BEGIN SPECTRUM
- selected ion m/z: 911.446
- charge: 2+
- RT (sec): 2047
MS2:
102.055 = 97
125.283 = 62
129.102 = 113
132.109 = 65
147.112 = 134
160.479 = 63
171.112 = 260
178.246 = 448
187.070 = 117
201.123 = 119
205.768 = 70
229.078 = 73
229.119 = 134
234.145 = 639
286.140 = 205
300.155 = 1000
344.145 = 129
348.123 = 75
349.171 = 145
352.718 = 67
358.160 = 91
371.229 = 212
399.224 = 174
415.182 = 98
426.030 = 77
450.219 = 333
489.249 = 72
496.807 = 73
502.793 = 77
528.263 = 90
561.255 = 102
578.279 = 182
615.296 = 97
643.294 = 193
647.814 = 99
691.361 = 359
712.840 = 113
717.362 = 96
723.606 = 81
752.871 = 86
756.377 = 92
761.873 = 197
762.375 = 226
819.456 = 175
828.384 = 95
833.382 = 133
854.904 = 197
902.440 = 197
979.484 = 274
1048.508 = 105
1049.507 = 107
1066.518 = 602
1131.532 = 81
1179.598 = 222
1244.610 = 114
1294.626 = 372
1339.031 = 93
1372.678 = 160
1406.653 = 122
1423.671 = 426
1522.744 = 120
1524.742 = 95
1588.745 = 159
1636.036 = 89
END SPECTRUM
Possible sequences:
  LGEVEDLSC[+57.0215]KLQTDSK	99%
Modified residues: carbamidomethylation on C9 | Calculated monoisotopic mass: 1820.8826 Da | Explained intensity: 83% | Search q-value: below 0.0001 | Neutral mass: 1820.877 Da | Order not shown by the fragments: none
Assigned peaks: 102.055 -> imm(E) | 129.102 -> y1-18 | 147.112 -> y1 | 171.112 -> b2 | 187.070 -> int. GE | 201.123 -> int. LS | 229.119 -> int. EV | 234.145 -> y2 | 286.140 -> int. GEV | 300.155 -> b3 | 344.145 -> int. VED | 349.171 -> y3 | 358.160 -> int. EVE | 371.229 -> a4 | 399.224 -> b4 | 415.182 -> int. GEVE | 450.219 -> y4 | 489.249 -> int. LSC[+57.0215]K | 528.263 -> b5 | 561.255 -> y5-17 | 578.279 -> y5 | 615.296 -> a6 | 643.294 -> b6 | 647.814 -> y11^2 | 691.361 -> y6 | 752.871 -> y13-18^2 | 756.377 -> b7 | 761.873 -> y13^2 | 762.375 -> y13^2+i | 819.456 -> y7 | 854.904 -> y15^2 | 902.440 -> prec-18^2 | 979.484 -> y8 | 1048.508 -> y9-18 | 1049.507 -> y9-18+i | 1066.518 -> y9 | 1131.532 -> b10 | 1179.598 -> y10 | 1244.610 -> b11 | 1294.626 -> y11 | 1372.678 -> b12 | 1406.653 -> y12-17 | 1423.671 -> y12 | 1522.744 -> y13 | 1588.745 -> b14

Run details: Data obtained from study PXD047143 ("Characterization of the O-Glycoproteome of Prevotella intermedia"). Species of origin: Prevotella intermedia ATCC 25611 = DSM 20706. Conditions of this sample: strain: ATCC 25611. Cleaved with trypsin. Run on Orbitrap Fusion Lumos.